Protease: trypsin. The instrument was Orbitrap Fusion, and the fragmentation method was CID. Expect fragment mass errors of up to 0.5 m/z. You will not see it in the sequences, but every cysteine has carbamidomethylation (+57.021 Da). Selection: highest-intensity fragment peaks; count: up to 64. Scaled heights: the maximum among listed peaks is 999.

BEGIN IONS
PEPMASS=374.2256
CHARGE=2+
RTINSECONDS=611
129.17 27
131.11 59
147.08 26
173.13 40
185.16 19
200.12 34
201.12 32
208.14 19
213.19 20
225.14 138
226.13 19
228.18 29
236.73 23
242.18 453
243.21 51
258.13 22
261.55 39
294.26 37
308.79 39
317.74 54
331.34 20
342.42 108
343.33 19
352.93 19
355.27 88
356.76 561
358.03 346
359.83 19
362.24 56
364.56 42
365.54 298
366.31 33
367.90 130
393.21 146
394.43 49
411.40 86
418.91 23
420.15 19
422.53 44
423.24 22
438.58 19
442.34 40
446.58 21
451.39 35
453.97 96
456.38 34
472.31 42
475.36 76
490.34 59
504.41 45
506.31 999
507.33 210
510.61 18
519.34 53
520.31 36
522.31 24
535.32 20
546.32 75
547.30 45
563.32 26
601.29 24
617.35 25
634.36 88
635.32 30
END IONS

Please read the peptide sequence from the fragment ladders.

The precursor m/z of 374.2256 at charge 2+ translates to a neutral mass of 746.437 Da.

From a start of water plus a proton (19.018), the y ions read from the C-terminal end:
y1 147.08: +128.06 = K/Q
y2 294.26: +147.18 = F
y3 393.21: +98.95 = V
y4 506.31: +113.10 = L/I
y5 563.32: +57.01 = G
Mass difference, last y ion to MH+: 184.12 = possibly A + L/I, or P + S

The b ions, taken from the N-terminus, build up from a proton (1.007):
b? 242.18: +241.17 = possibly K/Q + L/I
b? 355.27: +113.09 = L/I
b? 601.29: +246.02 = possibly D + M, or F + V, or M(+15.99) + V
Delta (MH+ - H2O - last b): 128.14 = K/Q

These steps get as far as [184.12]GLVF(K/Q), leaving the gaps open. I and L are not distinguished.

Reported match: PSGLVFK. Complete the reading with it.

184.12: PS, 184.085 by calculation
Total: 746.433 Da calculated, 746.437 Da from the precursor.

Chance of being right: 85%
Identified fragments:
147.08	y1
242.18	b3
294.26	y2
355.27	b4
365.54	precursor-H2O 2+
393.21	y3
506.31	y4
507.33	y4 M+1
546.32	y5-NH3
563.32	y5
601.29	b6